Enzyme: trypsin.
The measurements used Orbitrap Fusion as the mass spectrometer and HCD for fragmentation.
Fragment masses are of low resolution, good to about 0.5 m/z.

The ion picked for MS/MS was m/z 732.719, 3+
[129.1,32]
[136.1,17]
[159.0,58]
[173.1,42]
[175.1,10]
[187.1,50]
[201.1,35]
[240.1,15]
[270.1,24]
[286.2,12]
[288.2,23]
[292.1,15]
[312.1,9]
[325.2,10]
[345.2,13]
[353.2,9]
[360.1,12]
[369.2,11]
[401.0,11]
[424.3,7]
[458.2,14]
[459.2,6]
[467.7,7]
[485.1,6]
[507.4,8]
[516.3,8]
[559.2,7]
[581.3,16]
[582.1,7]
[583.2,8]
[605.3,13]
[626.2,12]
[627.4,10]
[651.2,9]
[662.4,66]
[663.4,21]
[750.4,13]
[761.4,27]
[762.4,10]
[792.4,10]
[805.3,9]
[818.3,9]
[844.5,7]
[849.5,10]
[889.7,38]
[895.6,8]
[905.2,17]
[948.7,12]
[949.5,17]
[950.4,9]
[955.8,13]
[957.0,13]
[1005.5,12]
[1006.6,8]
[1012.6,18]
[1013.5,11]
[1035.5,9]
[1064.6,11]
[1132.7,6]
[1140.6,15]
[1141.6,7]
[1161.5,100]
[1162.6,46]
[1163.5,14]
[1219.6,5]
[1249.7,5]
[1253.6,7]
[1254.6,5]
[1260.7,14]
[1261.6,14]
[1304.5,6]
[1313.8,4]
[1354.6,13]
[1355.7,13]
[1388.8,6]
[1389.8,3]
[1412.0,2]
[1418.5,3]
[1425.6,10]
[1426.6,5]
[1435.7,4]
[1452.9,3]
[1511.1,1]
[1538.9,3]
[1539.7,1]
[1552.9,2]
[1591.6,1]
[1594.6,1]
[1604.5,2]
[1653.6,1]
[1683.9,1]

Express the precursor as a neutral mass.
By the relation M = (m/z − 1.00728) × 3, M is 2195.135 Da.

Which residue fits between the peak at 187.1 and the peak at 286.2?
The step is 99.1; valine (V) has residue mass 99.1 and matches it.

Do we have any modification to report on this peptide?
No, nothing to report.

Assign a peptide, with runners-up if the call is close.
SVVTEEYKVPDGMVGFIIGR 99%

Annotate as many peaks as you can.
136.1	immonium Y
159.0	a2
173.1	y3^2
175.1	y1
187.1	b2
286.2	b3
345.2	y3
369.2	b4-H2O
458.2	y4
516.3	b5
581.3	y11^2
605.3	y5
662.4	y6
663.4	y6 iso1
761.4	y7
762.4	y7 iso1
949.5	y9
950.4	y9 iso1
955.8	y17^2
1005.5	y18^2
1035.5	b9
1064.6	y10
1132.7	b10
1161.5	y11
1162.6	y11 iso1
1219.6	a11
1260.7	y12
1304.5	b12
1388.8	y13
1389.8	y13 iso1
1418.5	b13-NH3
1435.7	b13

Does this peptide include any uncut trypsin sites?
The missed-cleavage count is 1, with no cut after K8.

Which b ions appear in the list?
b2, b3, b5, b9, b10, b12 and b13.